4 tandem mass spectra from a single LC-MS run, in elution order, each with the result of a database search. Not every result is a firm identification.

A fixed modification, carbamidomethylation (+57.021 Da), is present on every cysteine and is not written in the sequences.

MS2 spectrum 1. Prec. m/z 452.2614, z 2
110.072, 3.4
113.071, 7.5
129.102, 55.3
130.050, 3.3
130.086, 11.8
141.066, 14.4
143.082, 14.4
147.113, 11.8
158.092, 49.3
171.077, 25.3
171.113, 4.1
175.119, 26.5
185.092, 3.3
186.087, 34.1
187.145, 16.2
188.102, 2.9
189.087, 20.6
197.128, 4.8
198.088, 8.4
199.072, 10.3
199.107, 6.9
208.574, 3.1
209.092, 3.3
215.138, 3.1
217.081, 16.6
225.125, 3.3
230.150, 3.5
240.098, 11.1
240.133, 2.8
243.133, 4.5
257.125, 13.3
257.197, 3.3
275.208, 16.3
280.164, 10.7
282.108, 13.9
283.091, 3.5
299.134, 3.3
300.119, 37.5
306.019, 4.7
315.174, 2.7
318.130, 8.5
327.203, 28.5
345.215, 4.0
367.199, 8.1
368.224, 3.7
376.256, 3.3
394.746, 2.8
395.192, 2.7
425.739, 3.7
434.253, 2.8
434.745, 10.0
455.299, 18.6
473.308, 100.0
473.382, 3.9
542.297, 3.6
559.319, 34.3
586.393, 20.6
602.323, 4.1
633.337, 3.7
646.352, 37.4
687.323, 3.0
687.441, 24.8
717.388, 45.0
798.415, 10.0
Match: no peptide assigned
Neutral mass: 902.508 Da

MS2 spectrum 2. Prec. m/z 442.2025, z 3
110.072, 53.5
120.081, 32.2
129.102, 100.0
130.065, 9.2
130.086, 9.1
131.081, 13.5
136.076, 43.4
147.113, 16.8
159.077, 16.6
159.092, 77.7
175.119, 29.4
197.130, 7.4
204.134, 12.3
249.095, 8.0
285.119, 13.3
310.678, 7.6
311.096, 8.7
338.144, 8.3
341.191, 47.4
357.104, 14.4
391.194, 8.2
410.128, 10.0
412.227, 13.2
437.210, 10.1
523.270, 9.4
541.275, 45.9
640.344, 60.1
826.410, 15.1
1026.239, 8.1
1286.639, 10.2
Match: unknown
Neutral mass: 1323.586 Da

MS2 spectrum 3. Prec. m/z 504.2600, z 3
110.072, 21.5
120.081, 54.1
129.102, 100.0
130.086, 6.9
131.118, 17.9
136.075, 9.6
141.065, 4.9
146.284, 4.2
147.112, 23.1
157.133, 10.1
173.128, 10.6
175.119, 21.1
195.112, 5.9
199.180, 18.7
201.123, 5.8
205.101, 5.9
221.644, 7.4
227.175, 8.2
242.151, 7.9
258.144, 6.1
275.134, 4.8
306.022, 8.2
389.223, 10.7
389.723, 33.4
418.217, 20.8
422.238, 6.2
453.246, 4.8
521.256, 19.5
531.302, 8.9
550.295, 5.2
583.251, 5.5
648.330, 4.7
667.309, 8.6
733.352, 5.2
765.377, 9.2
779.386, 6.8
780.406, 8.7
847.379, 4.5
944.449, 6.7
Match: none found
Neutral mass: 1509.758 Da

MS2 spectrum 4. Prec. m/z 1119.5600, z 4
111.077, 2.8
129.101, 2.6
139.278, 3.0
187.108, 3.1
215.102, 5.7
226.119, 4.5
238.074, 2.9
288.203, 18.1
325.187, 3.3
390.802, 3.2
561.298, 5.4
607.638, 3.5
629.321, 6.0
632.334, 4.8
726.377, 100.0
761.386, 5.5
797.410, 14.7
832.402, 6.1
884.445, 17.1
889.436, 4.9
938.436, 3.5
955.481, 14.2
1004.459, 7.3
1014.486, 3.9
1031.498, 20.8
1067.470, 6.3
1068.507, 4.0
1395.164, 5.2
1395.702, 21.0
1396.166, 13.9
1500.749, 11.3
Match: unidentified
Neutral mass: 4474.211 Da

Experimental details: Origin (species): Homo sapiens. Sample details: run type: fraction series; material: kidney cortex biopsy, pooled; fraction: gel slice 10. Cleaved with trypsin. Note that the instrument was Q Exactive HF.